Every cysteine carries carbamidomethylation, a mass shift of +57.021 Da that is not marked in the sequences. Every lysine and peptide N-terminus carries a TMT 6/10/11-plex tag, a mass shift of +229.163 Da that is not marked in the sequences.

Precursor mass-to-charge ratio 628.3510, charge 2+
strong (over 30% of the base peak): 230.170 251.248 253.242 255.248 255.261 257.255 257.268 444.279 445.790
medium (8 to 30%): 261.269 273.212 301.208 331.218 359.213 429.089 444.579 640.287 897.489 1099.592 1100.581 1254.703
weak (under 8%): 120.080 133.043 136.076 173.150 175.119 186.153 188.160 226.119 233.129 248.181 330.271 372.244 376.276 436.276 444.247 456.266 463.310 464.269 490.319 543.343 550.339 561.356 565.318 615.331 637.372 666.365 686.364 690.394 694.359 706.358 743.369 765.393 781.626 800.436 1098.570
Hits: {"EPYSSSK": "high"}
Molecular formula: C50[13C]8H92N10[15N]2O18 | Monoisotopic mass: 1254.6862 Da | Share of listed intensity explained: 17% | Bond coverage: 6 of 6 | Protein's organism: Cyprinodon variegatus | Order not fixed by the main ion series: none
Peaks accounted for: 230.170 = tag ion, 331.218 = a1, 897.489 = y6, 359.213 = b1, 376.276 = y1, 637.372 = y4, 136.076 = imm Y, 463.310 = y2, 800.436 = y5, 550.339 = y3, 456.266 = b2, 706.358 = b4

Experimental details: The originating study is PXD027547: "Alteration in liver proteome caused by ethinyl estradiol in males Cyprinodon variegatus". Taxon: Cyprinodon variegatus. Conditions of this sample: run type: fraction series; material: liver; sex: male; TMT mix: 5 ethinyl estradiol 100 ng/L pools and 5 solvent control (DMSO) pools; time: 7 days exposure. Proteins were cut into peptides with trypsin. Source instrument: LTQ Orbitrap Elite.